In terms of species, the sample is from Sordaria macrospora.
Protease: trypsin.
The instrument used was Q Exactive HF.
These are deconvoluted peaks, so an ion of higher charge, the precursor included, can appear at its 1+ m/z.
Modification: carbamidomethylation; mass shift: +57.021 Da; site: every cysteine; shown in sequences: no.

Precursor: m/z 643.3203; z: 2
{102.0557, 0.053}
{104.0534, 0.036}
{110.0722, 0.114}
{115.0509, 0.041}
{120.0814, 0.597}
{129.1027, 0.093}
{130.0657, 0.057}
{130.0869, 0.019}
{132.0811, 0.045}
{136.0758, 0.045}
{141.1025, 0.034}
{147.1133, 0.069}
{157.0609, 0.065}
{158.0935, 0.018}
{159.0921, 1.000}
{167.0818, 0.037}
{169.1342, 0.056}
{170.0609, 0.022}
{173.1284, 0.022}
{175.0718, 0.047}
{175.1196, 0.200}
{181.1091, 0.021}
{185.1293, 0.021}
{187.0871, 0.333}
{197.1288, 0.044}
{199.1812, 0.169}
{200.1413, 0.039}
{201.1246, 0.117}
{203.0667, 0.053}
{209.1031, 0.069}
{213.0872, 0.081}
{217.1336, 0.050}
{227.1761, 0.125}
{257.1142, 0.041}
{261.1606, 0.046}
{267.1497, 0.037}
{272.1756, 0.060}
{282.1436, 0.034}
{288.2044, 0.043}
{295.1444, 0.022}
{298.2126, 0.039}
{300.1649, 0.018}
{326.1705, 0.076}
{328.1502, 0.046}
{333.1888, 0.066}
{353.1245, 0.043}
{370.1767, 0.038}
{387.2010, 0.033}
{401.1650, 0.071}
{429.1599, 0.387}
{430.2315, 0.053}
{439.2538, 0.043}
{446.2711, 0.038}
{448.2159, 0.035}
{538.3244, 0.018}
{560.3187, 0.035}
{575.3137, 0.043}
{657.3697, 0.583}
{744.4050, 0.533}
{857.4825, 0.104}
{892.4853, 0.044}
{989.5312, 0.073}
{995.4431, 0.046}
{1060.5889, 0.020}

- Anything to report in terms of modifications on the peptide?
  Yes, this peptide carries cyclisation to pyroglutamate on the N-terminus.

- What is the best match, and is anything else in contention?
  * [Gln->pyro-Glu]-QMWLSPNGTIR 99%

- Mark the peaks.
  imm W = 159.09; y6 = 657.37; y7 = 744.41; b3 = 429.16; y1 = 175.12; internal LS = 201.12; y8 = 857.48; a3 = 401.17; y2 = 288.20; y4 = 446.27; imm M = 104.05; y5 = 560.32; internal WLS = 387.20; internal LS-CO = 173.13; y1-NH3 = 158.09

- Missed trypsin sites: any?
  No missed sites.

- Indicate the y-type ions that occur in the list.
  y1, y2, y4, y5, y6, y7 and y8.

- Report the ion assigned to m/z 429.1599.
  m/z 429.1599 is assigned as b3, that is, the first 3 residues (QMW), charge 1+.

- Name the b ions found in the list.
  b3.